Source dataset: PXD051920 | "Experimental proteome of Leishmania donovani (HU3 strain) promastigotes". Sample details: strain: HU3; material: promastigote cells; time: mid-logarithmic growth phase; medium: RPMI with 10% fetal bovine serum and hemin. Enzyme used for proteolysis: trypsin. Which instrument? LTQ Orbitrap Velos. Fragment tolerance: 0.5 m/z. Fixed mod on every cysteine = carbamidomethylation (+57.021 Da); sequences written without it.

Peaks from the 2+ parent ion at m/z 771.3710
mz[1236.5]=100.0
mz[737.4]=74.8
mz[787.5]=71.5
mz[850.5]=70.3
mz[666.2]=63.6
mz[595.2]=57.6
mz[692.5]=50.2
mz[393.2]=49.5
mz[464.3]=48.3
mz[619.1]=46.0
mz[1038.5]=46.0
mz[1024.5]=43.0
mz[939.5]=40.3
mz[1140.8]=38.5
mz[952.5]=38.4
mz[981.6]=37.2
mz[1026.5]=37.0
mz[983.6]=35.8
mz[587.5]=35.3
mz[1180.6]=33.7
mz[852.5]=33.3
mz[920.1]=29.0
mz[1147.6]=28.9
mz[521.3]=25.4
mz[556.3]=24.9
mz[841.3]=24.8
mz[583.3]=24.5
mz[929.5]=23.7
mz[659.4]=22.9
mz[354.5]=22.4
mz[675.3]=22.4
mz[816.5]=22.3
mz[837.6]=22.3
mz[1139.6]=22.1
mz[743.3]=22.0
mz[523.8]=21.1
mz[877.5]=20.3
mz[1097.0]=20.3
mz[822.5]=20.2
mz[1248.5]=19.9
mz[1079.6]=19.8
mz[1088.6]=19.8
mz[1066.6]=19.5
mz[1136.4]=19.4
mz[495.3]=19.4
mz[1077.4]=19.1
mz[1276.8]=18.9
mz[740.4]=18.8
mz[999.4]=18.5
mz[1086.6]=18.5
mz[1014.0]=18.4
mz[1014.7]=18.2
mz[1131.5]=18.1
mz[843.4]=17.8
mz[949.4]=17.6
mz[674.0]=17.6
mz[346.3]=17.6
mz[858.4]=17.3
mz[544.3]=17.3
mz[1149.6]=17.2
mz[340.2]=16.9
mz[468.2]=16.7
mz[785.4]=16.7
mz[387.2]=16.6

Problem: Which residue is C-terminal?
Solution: Arginine, written R.

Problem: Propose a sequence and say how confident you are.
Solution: GTFPTGMLAAMASMR
Confidence: confident, 99%

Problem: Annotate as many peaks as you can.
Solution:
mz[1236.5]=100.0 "y12+ or b13+"
mz[737.4]=74.8 "y7+"
mz[787.5]=71.5 "none"
mz[850.5]=70.3 "y8+"
mz[666.2]=63.6 "y6+"
mz[595.2]=57.6 "y5+"
mz[692.5]=50.2 "b7+ or y13++"
mz[393.2]=49.5 "y3+"
mz[464.3]=48.3 "y4+"
mz[619.1]=46.0 "y12++"
mz[1038.5]=46.0 "y10+"
mz[1024.5]=43.0 "none"
mz[939.5]=40.3 "none"
mz[1140.8]=38.5 "none"
mz[952.5]=38.4 "none"
mz[981.6]=37.2 "y9+"
mz[1026.5]=37.0 "none"
mz[983.6]=35.8 "none"
mz[587.5]=35.3 "none"
mz[1180.6]=33.7 "none"
mz[852.5]=33.3 "none"
mz[920.1]=29.0 "none"
mz[1147.6]=28.9 "none"
mz[521.3]=25.4 "none"
mz[556.3]=24.9 "none"
mz[841.3]=24.8 "none"
mz[583.3]=24.5 "none"
mz[929.5]=23.7 "b10-H2O+"
mz[659.4]=22.9 "none"
mz[354.5]=22.4 "none"
mz[675.3]=22.4 "none"
mz[816.5]=22.3 "none"
mz[837.6]=22.3 "none"
mz[1139.6]=22.1 "y11+"
mz[743.3]=22.0 "none"
mz[523.8]=21.1 "none"
mz[877.5]=20.3 "none"
mz[1097.0]=20.3 "none"
mz[822.5]=20.2 "none"
mz[1248.5]=19.9 "none"
mz[1079.6]=19.8 "none"
mz[1088.6]=19.8 "none"
mz[1066.6]=19.5 "none"
mz[1136.4]=19.4 "none"
mz[495.3]=19.4 "none"
mz[1077.4]=19.1 "none"
mz[1276.8]=18.9 "none"
mz[740.4]=18.8 "none"
mz[999.4]=18.5 "none"
mz[1086.6]=18.5 "none"
mz[1014.0]=18.4 "none"
mz[1014.7]=18.2 "none"
mz[1131.5]=18.1 "b12-H2O+"
mz[843.4]=17.8 "none"
mz[949.4]=17.6 "none"
mz[674.0]=17.6 "none"
mz[346.3]=17.6 "none"
mz[858.4]=17.3 "b9-H2O+"
mz[544.3]=17.3 "none"
mz[1149.6]=17.2 "b12+"
mz[340.2]=16.9 "none"
mz[468.2]=16.7 "none"
mz[785.4]=16.7 "none"
mz[387.2]=16.6 "none"

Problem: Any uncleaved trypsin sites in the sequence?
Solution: No, none.

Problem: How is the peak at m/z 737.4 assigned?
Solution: That's y7+ at m/z 737.4, in other words the last 7 residues (AAMASMR), charge 1+.

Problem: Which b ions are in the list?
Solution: b12.